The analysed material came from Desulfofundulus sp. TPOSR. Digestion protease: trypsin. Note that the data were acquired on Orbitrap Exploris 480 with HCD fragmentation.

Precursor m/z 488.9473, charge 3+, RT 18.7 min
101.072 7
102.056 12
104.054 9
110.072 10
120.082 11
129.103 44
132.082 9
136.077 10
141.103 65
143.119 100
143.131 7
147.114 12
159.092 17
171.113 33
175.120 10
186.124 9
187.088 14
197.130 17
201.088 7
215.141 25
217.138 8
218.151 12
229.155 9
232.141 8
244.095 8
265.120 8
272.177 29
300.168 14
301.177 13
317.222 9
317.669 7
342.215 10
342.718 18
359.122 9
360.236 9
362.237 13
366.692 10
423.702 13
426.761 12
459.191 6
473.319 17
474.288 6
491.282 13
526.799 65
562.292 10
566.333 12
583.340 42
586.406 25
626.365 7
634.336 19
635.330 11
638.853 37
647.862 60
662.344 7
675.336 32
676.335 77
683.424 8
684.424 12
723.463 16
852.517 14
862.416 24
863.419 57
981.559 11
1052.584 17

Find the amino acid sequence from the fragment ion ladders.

From precursor m/z 488.9473 and charge 3+, the neutral mass comes to 1463.820 Da.

From the C-terminus, the y series, with water plus one proton (19.018) as its origin:
y1 175.120: +156.102 = R
y2 232.141: +57.021 = G
y3 360.236: +128.095 = K
y4 473.319: +113.083 = L/I
y5 586.406: +113.087 = L/I
y6 723.463: +137.057 = H
y7 852.517: +129.054 = E
y8 981.559: +129.042 = E
y9 1052.584: +71.025 = A
What remains between the final y ion and the whole peptide (MH+)? 412.24 = an unread stretch

These steps get as far as {412.24}AEEHLLKGR, leaving the gaps open. L is written for L/I.

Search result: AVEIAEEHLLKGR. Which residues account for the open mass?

Gap 412.24 -> AVEI (412.232)
Its calculated mass is 1463.810 Da, and the precursor gives 1463.820.

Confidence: 99%
Peaks accounted for:
- 102.056: imm E
- 110.072: imm H
- 143.119: a2
- 171.113: b2
- 175.120: y1
- 186.124: internal-KG
- 201.088: internal-AE
- 232.141: y2
- 360.236: y3
- 362.237: y6(2+)
- 426.761: y7(2+)
- 473.319: y4
- 491.282: y8(2+)
- 526.799: y9(2+)
- 583.340: y10(2+)
- 586.406: y5
- 638.853: y11-18(2+)
- 647.862: y11(2+)
- 723.463: y6
- 852.517: y7
- 981.559: y8
- 1052.584: y9